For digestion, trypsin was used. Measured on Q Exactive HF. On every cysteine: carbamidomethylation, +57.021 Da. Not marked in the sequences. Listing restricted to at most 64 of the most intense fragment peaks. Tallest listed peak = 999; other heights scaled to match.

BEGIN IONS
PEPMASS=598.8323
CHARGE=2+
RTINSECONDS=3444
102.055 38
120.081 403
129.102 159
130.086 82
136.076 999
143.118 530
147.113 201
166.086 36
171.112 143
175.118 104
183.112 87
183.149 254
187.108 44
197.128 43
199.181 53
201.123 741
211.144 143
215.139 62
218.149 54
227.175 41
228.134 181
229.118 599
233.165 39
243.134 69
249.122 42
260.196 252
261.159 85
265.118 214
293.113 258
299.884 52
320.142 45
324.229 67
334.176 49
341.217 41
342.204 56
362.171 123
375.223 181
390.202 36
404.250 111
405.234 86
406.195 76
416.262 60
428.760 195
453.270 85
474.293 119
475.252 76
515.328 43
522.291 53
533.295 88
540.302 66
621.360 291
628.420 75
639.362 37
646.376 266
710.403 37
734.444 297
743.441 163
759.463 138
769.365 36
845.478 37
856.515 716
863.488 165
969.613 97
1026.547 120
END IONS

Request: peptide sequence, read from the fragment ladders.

Precursor record: m/z 598.8323 | charge 2+ | neutral mass 1195.650 Da.

From a start of water plus a proton (19.018), the y ions read from the C-terminal end:
y1 147.113: +128.095 = K
y2 260.196: +113.083 = L/I
y3 375.223: +115.027 = D
y4 474.293: +99.070 = V
y5 621.360: +147.067 = F
y6 734.444: +113.084 = L/I
y7 863.488: +129.044 = E
y8 1026.547: +163.059 = Y
Gap between the last y ion and the whole peptide (MH+): 170.11 = perhaps A + V, or G + L/I (order unknown)

The b-ion series, read from the N-terminus, with a start of 1.007 (one proton):
b2 171.112: +170.105 = perhaps A + V, or G + L/I (order unknown)
b3 334.176: +163.064 = Y

These singly charged ions give only part of the sequence: [170.105 Da]YELFVDLK. Any L could be I.

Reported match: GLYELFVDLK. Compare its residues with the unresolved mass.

170.105: GL, 170.106 by calculation
Calculated mass 1195.649 Da; observed 1195.650 Da.

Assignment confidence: 99%
Assignments:
  136.076 imm(Y)
  143.118 a2
  120.081 imm(F)
  734.444 y6
  621.360 y5
  260.196 y2
  147.113 y1
  375.223 y3
  863.488 y7
  129.102 y1-H2O
  171.112 b2
  362.171 internal FVD
  1026.547 y8
  474.293 y4
  130.086 y1-NH3
  406.195 internal LYE
  475.252 internal LFVD
  334.176 b3
  102.055 imm(E)
  845.478 y7-H2O
  390.202 internal ELF